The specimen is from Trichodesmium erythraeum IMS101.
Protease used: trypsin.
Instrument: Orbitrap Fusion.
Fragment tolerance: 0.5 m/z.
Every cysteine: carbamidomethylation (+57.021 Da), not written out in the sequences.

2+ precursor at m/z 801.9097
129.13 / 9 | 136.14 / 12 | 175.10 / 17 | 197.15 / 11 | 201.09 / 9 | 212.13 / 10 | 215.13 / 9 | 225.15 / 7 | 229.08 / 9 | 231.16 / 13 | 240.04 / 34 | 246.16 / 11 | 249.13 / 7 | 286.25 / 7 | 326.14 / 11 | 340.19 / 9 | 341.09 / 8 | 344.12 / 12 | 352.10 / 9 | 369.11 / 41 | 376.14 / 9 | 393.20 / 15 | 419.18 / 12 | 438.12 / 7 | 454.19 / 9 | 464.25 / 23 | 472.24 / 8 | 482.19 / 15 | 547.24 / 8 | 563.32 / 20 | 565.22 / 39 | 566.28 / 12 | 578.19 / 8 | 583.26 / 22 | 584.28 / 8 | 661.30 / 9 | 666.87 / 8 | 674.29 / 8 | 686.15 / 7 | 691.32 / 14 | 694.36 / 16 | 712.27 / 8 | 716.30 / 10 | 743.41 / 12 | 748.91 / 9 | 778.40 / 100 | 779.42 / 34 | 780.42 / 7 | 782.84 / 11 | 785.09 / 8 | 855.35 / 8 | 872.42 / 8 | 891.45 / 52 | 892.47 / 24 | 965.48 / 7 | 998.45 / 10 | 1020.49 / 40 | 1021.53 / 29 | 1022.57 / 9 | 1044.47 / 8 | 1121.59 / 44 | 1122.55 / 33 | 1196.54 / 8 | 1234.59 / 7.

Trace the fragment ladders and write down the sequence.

The precursor's neutral mass is 1601.805 Da, given m/z 801.9097 and charge 2+.

y series read C-terminus first; origin at water plus a proton (19.018):
y1 175.10: +156.08 = R
y2 246.16: +71.06 = A
y3 393.20: +147.04 = F
y4 464.25: +71.05 = A
y5 563.32: +99.07 = V
y6 691.32: +128.00 = K/Q
y7 778.40: +87.08 = S
y8 891.45: +113.05 = L/I
y9 1020.49: +129.04 = E
y10 1121.59: +101.10 = T
y11 1234.59: +113.00 = L/I
Delta mass, final y ion to intact peptide (MH+): 368.22 = an open gap

From a start of one proton (1.007), the b ions read from the N-terminal end:
b(n) 240.04: +239.03 = an open gap
b(n) 369.11: +129.07 = E
b(n) 482.19: +113.08 = L/I
b(n) 583.26: +101.07 = T
b(n) 712.27: +129.01 = E

Combined: {239.03}ELTELS(K/Q)VAFAR. These steps give only the mass of each gap. Read L as L or I.

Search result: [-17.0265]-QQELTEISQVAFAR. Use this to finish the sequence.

239.03 Da is [-17.0265]-QQ, whose residues add up to 239.091.
Peptide mass: 1601.805 Da (calculated).

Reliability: 99%
Annotated peaks:
175.10	y1
212.13	a2
229.08	y2-NH3
240.04	b2
246.16	y2
352.10	b3-NH3
369.11	b3
376.14	y3-NH3
393.20	y3
454.19	a4
464.25	y4
482.19	b4
563.32	y5
565.22	b5-H2O
583.26	b5
584.28	b5 iso1
674.29	y6-NH3
691.32	y6
694.36	b6-H2O
712.27	b6
778.40	y7
779.42	y7 iso1
891.45	y8
892.47	y8 iso1
1020.49	y9
1021.53	y9 iso1
1121.59	y10
1122.55	y10 iso1
1234.59	y11